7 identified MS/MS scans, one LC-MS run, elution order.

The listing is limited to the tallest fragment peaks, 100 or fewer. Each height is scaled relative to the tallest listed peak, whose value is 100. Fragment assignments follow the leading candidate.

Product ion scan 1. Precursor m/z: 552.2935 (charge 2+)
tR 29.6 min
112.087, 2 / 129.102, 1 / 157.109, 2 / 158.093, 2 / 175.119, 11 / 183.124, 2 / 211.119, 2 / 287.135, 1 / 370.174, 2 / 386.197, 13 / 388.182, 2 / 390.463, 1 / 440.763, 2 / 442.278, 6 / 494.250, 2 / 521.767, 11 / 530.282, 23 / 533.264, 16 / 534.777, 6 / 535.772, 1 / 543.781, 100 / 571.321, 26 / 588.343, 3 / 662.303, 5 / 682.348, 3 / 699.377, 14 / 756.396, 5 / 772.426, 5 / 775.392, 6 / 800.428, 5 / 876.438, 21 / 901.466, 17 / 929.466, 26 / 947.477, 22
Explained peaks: [(175.119, "y1 +R"), (533.264, "y4 +QTE"), (662.303, "y5 +E"), (775.392, "y6 +L"), (876.438, "y7 +T"), (947.477, "y8 +A"), (442.278, "b4"), (571.321, "b5 +E"), (699.377, "b6 +Q"), (800.428, "b7 +T"), (929.466, "b8 +E"), (157.109, "y1-H2O"), (158.093, "y1-NH3"), (287.135, "y2-NH3"), (388.182, "y3-NH3"), (211.119, "b2-NH3"), (682.348, "b6-NH3"), (772.426, "a7"), (901.466, "a8"), (543.781, "precursor-NH3++"), (112.087, "immonium R-NH3")]
Matches: {"RATLEQTER": "very strong, 99%"}
Formula: C44H78N16O17
Precursor error: -0.6 ppm
Intensity explained: 80%
Specificity: one end was not made by the enzyme

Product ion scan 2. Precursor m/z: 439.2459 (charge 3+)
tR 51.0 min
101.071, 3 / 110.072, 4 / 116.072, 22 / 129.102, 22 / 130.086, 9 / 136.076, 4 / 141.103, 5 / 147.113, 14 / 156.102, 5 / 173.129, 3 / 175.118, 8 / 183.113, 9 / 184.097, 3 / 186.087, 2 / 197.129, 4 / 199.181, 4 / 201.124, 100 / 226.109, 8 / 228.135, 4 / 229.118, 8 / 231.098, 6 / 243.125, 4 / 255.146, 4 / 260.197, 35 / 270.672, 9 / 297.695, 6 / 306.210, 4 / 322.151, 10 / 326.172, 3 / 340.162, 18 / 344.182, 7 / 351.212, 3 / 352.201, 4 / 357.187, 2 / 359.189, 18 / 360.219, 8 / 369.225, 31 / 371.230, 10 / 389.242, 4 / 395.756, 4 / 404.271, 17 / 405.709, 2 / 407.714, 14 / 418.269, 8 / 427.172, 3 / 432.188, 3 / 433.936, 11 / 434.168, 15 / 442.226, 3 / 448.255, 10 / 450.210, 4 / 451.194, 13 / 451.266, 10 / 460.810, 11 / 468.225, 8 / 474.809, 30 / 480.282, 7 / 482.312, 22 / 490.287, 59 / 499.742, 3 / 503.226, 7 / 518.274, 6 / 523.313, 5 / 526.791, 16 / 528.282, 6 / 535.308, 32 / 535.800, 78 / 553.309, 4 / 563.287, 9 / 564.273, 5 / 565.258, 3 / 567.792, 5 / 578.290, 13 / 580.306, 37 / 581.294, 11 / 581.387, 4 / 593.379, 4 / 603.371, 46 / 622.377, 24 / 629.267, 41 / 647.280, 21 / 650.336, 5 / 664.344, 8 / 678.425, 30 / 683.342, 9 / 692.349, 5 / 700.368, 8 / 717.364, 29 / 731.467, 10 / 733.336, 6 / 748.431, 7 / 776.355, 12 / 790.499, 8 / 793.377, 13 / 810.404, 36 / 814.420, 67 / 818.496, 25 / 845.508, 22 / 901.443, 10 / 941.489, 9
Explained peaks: [(147.113, "y1 +K"), (260.197, "y2 +I"), (389.242, "y3 +E"), (490.287, "y4 +T"), (603.371, "y5 +I"), (731.467, "y6 +K"), (845.508, "y7 +N"), (480.282, "y8++ +N"), (229.118, "b2 +DL"), (357.187, "b6++"), (129.102, "y1-H2O"), (130.086, "y1-NH3"), (371.230, "y3-H2O"), (535.308, "y9-H2O++"), (535.800, "y9-NH3++"), (201.124, "a2"), (326.172, "internal-ITE-H2O"), (344.182, "internal-ITE"), (101.071, "immonium Q")]
Matches: {"DLQNNKITEIK": "very strong, 99%"}
Formula: C56H98N16O20
Precursor error: +1.2 ppm
Intensity explained: 34%
Specificity: one end was not made by the enzyme

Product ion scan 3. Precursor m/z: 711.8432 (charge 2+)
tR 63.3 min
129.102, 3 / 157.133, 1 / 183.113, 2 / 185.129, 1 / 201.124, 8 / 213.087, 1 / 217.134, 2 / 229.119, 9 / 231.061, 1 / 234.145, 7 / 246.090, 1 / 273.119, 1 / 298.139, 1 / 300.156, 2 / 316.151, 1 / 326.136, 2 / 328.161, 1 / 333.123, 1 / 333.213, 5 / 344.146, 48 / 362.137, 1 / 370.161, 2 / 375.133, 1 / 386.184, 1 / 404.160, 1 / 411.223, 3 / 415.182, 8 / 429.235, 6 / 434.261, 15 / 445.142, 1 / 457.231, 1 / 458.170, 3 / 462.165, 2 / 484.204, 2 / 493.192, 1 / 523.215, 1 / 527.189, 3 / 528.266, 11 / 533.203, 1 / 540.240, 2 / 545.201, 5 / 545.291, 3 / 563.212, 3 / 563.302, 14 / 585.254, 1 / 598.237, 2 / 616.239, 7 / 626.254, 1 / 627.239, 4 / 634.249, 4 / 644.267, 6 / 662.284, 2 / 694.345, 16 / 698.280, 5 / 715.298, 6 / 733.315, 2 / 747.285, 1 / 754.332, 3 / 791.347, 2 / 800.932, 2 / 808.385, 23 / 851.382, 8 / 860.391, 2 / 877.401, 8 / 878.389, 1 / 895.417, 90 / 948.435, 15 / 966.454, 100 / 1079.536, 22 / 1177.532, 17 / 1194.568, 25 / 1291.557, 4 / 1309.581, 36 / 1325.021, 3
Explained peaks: [(234.145, "y2 +SK"), (333.213, "y3 +V"), (434.261, "y4 +T"), (563.302, "y5 +E"), (694.345, "y6 +M"), (808.385, "y7 +N"), (895.417, "y8 +S"), (966.454, "y9 +A"), (1079.536, "y10 +L"), (1194.568, "y11 +D"), (1309.581, "y12 +D"), (229.119, "b2 +ID"), (344.146, "b3 +D"), (457.231, "b4 +L"), (528.266, "b5 +A"), (860.391, "b8 +SNM"), (129.102, "y1-H2O"), (545.291, "y5-H2O"), (877.401, "y8-H2O"), (878.389, "y8-NH3"), (948.435, "y9-H2O"), (1177.532, "y11-NH3"), (326.136, "b3-H2O"), (201.124, "a2"), (316.151, "a3"), (429.235, "a4"), (157.133, "internal-LA-CO"), (185.129, "internal-LA"), (231.061, "internal-DD"), (246.090, "internal-NM"), (273.119, "internal-ASN"), (300.156, "internal-DLA"), (333.123, "internal-SNM"), (362.137, "internal-MET"), (375.133, "internal-NME"), (404.160, "internal-ASNM"), (415.182, "internal-DDLA"), (462.165, "internal-SNME")]
Matches: {"IDDLASNMETVSK": "very strong, 99%"}
Formula: C58H99N15O24S
Precursor error: +0.7 ppm
Intensity explained: 84%
Specificity: one end was not made by the enzyme

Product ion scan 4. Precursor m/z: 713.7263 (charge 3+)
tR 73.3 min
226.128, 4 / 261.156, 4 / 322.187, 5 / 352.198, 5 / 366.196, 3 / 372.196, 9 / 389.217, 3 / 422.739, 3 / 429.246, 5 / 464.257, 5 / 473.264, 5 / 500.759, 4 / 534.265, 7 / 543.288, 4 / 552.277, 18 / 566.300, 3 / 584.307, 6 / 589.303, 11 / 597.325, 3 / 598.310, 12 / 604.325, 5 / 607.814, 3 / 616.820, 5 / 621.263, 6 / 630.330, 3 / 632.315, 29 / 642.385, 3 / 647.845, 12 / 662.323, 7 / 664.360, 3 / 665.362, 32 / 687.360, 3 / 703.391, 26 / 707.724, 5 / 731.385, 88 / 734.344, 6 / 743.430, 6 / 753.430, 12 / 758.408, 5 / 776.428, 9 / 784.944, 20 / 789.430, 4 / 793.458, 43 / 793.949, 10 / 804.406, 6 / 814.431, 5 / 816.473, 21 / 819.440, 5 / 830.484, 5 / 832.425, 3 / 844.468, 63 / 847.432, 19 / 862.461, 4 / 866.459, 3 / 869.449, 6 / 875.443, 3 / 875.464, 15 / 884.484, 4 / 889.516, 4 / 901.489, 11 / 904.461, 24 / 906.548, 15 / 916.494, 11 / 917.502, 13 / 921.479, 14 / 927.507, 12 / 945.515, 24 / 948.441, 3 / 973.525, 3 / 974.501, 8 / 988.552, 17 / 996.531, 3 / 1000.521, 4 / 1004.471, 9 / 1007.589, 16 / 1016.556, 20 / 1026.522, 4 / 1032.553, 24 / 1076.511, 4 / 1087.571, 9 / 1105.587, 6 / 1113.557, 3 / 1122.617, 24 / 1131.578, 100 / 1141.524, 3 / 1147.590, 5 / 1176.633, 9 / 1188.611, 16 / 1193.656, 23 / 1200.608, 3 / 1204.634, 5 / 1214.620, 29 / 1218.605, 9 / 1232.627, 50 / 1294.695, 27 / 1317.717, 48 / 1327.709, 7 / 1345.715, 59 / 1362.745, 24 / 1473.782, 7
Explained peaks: [(261.156, "y2 +NK"), (389.217, "y3 +Q"), (552.277, "y4 +Y"), (665.362, "y5 +L"), (793.458, "y6 +K"), (906.548, "y7 +L"), (1007.589, "y8 +T"), (1122.617, "y9 +D"), (1193.656, "y10 +A"), (597.325, "y10++"), (1294.695, "y11 +T"), (372.196, "b3 +SQR"), (632.315, "b5 +PY"), (731.385, "b6 +V"), (366.196, "b6++"), (844.468, "b7 +L"), (422.739, "b7++"), (945.515, "b8 +T"), (473.264, "b8++"), (1016.556, "b9 +A"), (1131.578, "b10 +D"), (566.300, "b10++"), (1232.627, "b11 +T"), (616.820, "b11++"), (1345.715, "b12 +L"), (793.949, "b14++ +KL"), (996.531, "b17++ +YQN"), (534.265, "y4-H2O"), (776.428, "y6-NH3"), (889.516, "y7-NH3"), (1105.587, "y9-NH3"), (1176.633, "y10-NH3"), (226.128, "b4-H2O++"), (927.507, "b8-H2O"), (464.257, "b8-H2O++"), (1113.557, "b10-H2O"), (1214.620, "b11-H2O"), (607.814, "b11-H2O++"), (1327.709, "b12-H2O"), (664.360, "b12-H2O++"), (784.944, "b14-H2O++"), (604.325, "a5"), (703.391, "a6"), (816.473, "a7"), (988.552, "a9"), (1204.634, "a11"), (1317.717, "a12"), (707.724, "precursor-NH3+++")]
Matches: {"SQRPYVLTADTLKLYQNK via the M+1 peak": "very strong, 99%"}
Formula: C96H156N26O29
Intensity explained: 69%

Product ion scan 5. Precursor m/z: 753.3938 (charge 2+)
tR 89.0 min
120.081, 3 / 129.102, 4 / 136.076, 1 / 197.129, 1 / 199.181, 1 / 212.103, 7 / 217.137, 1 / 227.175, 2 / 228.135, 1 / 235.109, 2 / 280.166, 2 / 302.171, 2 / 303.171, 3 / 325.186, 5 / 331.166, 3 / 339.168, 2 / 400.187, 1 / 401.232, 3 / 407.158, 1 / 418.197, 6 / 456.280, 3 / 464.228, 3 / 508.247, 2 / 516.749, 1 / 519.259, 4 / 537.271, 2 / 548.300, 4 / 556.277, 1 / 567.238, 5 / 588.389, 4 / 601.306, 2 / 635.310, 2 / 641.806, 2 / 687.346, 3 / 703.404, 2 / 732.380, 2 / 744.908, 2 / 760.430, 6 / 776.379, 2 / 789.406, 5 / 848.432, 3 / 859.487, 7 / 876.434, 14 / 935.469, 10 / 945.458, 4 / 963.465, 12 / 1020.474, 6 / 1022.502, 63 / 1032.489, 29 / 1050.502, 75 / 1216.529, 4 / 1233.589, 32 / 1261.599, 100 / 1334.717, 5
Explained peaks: [(456.280, "y4"), (401.232, "b3 +MLR"), (548.300, "b4 +F"), (732.380, "b6 +PS"), (789.406, "b7 +G"), (876.434, "b8 +S"), (963.465, "b9 +S"), (1050.502, "b10 +S"), (1261.599, "b12 +PN"), (227.175, "y2-H2O"), (945.458, "b9-H2O"), (1032.489, "b10-H2O"), (516.749, "b10-H2O++"), (217.137, "a2"), (935.469, "a9"), (1022.502, "a10"), (212.103, "internal-PN"), (228.135, "internal-NI"), (325.186, "internal-PNI"), (120.081, "immonium F")]
Matches: {"MLRFPSGSSSPNIL": "very strong, 99%"}
Formula: C66H108N18O20S
Precursor error: +1.5 ppm
Intensity explained: 73%
Specificity: one end was not made by the enzyme

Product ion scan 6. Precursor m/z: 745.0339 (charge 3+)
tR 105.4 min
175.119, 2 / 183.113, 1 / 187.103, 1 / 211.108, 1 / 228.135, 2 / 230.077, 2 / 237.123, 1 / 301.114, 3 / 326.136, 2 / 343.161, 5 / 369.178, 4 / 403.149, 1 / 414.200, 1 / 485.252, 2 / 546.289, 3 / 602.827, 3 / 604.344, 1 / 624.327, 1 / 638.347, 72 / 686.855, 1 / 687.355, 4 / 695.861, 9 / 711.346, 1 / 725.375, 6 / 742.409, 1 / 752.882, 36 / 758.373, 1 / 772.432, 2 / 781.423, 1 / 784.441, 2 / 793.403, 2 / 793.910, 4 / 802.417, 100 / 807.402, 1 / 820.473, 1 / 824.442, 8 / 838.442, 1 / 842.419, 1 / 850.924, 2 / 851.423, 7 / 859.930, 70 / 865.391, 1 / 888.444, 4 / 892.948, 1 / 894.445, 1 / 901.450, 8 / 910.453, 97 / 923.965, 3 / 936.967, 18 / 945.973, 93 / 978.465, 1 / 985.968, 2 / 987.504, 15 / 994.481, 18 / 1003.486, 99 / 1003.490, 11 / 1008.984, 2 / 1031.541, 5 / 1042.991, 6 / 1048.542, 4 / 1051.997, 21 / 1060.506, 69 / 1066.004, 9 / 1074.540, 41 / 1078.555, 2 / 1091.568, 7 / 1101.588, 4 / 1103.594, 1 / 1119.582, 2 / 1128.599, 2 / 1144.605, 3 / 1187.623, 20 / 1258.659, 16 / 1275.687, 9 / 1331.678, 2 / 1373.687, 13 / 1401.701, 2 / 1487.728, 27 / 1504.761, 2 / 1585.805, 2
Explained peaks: [(175.119, "y1 +R"), (485.252, "y3 +FY"), (1091.568, "y8"), (546.289, "y8++"), (602.827, "y9++ +L"), (1275.687, "y10 +A"), (638.347, "y10++"), (695.861, "y11++ +D"), (1504.761, "y12 +N"), (752.882, "y12++"), (802.417, "y13++ +V"), (859.930, "y14++ +D"), (910.453, "y15++ +T"), (945.973, "y16++ +A"), (1003.486, "y17++ +D"), (1060.506, "y18++ +N"), (228.135, "b2 +IN"), (343.161, "b3 +D"), (414.200, "b4 +A"), (624.327, "y4-NH3"), (725.375, "y5-NH3"), (824.442, "y6-NH3"), (987.504, "y7-NH3"), (1074.540, "y8-NH3"), (1187.623, "y9-NH3"), (1258.659, "y10-NH3"), (1373.687, "y11-NH3"), (686.855, "y11-H2O++"), (1487.728, "y12-NH3"), (1585.805, "y13-H2O"), (793.910, "y13-NH3++"), (850.924, "y14-H2O++"), (851.423, "y14-NH3++"), (901.450, "y15-H2O++"), (936.967, "y16-H2O++"), (994.481, "y17-H2O++"), (1051.997, "y18-NH3++"), (211.108, "b2-NH3"), (326.136, "b3-NH3"), (230.077, "internal-ND"), (301.114, "internal-NDA"), (403.149, "internal-DATD")]
Matches: {"INDATDVNDALSYVTRFYR": "very strong, 99%"}
Formula: C98H149N27O33
Precursor error: -0.6 ppm
Intensity explained: 90%
Specificity: one end was not made by the enzyme

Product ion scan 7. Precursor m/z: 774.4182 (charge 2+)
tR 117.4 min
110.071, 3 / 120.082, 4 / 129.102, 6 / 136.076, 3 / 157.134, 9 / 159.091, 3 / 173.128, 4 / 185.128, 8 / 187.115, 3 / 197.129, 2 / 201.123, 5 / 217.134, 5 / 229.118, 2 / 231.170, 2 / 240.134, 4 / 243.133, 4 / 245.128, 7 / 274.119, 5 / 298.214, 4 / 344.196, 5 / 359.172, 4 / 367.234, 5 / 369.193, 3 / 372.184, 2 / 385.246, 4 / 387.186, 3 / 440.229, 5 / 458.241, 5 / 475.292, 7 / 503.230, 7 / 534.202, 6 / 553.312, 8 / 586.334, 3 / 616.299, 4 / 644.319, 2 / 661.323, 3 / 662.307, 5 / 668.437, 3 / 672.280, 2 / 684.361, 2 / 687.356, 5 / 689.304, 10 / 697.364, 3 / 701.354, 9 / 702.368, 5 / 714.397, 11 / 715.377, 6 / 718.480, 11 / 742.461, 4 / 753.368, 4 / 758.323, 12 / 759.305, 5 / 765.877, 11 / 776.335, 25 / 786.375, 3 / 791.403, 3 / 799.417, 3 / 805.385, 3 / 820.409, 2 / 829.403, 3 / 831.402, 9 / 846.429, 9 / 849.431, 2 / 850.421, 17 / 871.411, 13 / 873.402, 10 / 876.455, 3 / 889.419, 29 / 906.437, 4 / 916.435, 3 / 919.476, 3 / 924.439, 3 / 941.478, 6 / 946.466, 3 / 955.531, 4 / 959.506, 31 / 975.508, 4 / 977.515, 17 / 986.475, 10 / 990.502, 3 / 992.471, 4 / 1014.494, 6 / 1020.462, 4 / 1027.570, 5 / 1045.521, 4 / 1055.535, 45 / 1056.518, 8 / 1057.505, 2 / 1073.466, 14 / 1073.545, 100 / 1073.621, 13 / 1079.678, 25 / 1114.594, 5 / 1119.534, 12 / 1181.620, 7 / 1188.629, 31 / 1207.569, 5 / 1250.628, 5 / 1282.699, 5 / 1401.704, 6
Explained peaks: [(231.170, "y2 +VL"), (475.292, "y4 +PF"), (977.515, "y8"), (1250.628, "y10 +SW"), (185.128, "b2 +AI"), (298.214, "b3 +I"), (385.246, "b4 +S"), (702.368, "b6 +WM"), (831.402, "b7 +E"), (959.506, "b8 +K"), (1073.545, "b9 +N"), (367.234, "b4-H2O"), (553.312, "b5-H2O"), (684.361, "b6-H2O"), (1055.535, "b9-H2O"), (1056.518, "b9-NH3"), (157.134, "a2"), (344.196, "internal-PFV"), (359.172, "internal-NPF"), (458.241, "internal-NPFV"), (503.230, "internal-MEKN"), (534.202, "internal-SWME"), (120.082, "immonium F"), (159.091, "immonium W")]
Matches: {"AIISWMEKNPFVL": "very strong, 99%"}
Formula: C74H114N16O18S
Precursor error: +0.0 ppm
Intensity explained: 38%
Specificity: one end was not made by the enzyme

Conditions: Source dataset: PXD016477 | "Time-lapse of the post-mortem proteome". Species sampled: Mus musculus. Dentaries cleaned, crushed, HCl-demineralised; pellet resuspended in ammonium bicarbonate/DTT/urea, trypsin digested; nano-LC C18 120 min gradient on Q Exactive, DDA top-10, label-free spectral counting. Experimental condition: strain: CBB6F1; material: mandible (dentary); genotype: wild type; treatment: post-mortem at 21 °C; time: 24 h post-mortem. Proteolysis was carried out with trypsin. Instrument: Q Exactive.